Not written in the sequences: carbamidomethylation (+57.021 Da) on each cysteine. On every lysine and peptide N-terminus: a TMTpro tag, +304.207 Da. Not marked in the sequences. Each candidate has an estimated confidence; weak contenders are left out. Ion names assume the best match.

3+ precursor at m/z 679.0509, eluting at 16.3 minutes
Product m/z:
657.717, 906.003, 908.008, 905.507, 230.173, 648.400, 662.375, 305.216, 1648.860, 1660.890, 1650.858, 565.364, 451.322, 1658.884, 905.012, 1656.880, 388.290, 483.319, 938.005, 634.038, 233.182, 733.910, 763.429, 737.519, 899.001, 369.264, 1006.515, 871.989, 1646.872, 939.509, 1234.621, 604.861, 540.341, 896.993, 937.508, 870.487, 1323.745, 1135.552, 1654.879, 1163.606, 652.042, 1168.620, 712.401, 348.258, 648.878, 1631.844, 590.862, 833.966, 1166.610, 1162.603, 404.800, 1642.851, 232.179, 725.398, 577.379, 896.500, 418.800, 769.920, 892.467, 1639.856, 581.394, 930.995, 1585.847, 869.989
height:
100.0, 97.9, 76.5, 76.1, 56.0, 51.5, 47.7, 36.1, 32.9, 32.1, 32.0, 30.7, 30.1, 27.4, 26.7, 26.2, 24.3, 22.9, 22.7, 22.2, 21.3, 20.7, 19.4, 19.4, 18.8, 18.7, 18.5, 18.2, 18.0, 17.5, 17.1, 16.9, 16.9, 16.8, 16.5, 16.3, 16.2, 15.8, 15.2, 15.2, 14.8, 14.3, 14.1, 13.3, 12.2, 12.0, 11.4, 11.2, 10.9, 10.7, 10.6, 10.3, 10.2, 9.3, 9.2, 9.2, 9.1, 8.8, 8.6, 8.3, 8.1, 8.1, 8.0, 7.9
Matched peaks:
451.322,y1 +K
565.364,y2 +N
712.401,y3 +M[Oxidation]
737.519,b1 +K
369.264,b1 2+
418.800,b2 2+ +V
483.319,b3 2+ +E
540.341,b4 2+ +N
604.861,b5 2+ +E
1323.745,b6 +D
662.375,b6 2+
648.400,y3-CH4SO
763.429,y4-CH4SO
892.467,y5-CH4SO
1006.515,y6-CH4SO
1135.552,y7-CH4SO
1234.621,y8-CH4SO
657.717,parent-CH4SO 3+
305.216,intact tag
Top hit: KVENEDM[Oxidation]NK, high
Formula: C68[13C]21H150N16[15N]6O28S | Share of listed intensity explained: 35% | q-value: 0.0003 | From protein: Septin-2 (SEPTIN2, Q15019) | Location: 310-318 | Neutral mass: 2034.131 Da | Stretches of unproven order: none

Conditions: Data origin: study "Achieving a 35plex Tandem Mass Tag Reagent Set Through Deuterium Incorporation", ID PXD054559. Origin (species): Homo sapiens. Recorded for this sample: material: cells. Proteins were digested with trypsin. Fragmentation was carried out by HCD.